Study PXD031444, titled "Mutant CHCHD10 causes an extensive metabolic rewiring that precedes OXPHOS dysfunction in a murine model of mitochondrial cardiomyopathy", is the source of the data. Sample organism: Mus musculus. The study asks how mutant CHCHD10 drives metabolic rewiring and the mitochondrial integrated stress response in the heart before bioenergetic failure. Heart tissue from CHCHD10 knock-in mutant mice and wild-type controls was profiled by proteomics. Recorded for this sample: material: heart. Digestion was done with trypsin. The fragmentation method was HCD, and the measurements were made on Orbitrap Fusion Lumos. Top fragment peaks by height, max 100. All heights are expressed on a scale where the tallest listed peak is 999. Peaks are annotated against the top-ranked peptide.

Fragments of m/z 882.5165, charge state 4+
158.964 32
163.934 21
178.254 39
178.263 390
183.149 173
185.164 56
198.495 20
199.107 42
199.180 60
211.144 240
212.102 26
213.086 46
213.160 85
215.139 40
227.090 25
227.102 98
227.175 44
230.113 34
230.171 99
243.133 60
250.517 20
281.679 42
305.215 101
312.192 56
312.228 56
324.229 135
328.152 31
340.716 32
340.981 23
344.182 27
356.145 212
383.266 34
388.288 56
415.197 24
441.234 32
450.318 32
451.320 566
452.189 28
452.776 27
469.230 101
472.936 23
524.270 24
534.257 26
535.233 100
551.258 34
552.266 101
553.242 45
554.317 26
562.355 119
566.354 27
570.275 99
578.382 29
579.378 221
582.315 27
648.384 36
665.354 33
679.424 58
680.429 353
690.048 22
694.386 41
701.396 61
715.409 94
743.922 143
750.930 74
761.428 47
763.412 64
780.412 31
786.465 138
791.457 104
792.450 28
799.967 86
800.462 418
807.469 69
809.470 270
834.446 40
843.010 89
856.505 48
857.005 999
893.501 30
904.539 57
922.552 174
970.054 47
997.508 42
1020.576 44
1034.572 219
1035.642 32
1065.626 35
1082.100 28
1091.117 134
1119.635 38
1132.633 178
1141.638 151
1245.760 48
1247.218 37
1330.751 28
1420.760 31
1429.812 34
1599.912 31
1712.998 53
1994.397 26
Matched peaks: 857.005 is b13++ | 451.320 is y1+ | 800.462 is b12++ | 680.429 is y3+ | 809.470 is y4+ | 211.144 is int. LP | 579.378 is y2+ | 1034.572 is b16++ | 356.145 is int. PEE | 1132.633 is b18-H2O++ | 922.552 is y5+ | 183.149 is int. LP-CO | 1141.638 is b18++ | 743.922 is b11++ | 786.465 is y11-NH3++ | 324.229 is int. LLP | 1091.117 is b17++ | 562.355 is y2-NH3+ | 791.457 is y4-H2O+ | 305.215 is intact tag | 469.230 is int. LPEE | 570.275 is int. PEELT | 227.102 is int. PE | 715.409 is b10++ | 213.160 is b2+ | 763.412 is b7+ | 243.133 is int. EL | 199.180 is int. LL-CO | 904.539 is y5-H2O+ | 185.164 is a2+ | 312.192 is int. LTP | 312.228 is b3+ | 1712.998 is b13+ | 761.428 is b18+++ | 970.054 is b15++ | 227.175 is int. LL | 199.107 is int. TP | 997.508 is b9+ | 281.679 is y2-NH3++ | 215.139 is int. LT | 834.446 is b8+ | 648.384 is b6+ | 383.266 is b4+ | 1429.812 is b10+ | 230.113 is int. TQ | 441.234 is int. ELTP | 1035.642 is y6+ | 340.716 is y3++ | 1599.912 is b12+ | 1082.100 is b17-H2O++ | 452.189 is int. AQHD | 344.182 is int. ELT | 566.354 is y7-NH3++ | 452.776 is y5-H2O++ | 212.102 is int. TQ-H2O | 690.048 is b16+++
Leading candidate: VLVAQHDAYK(+304.21)GLLPEELTPLILETQK(+304.21) (prob. 0.99)
Elemental formula: C150[13C]14H270N34[15N]4O46
Source protein: Electron transfer flavoprotein subunit alpha, mitochondrial (Etfa, Q99LC5)
Measured neutral mass: 3526.037 Da
Order not shown by the fragments: V1-L2, Q5-H6, P14-E15, P19-L20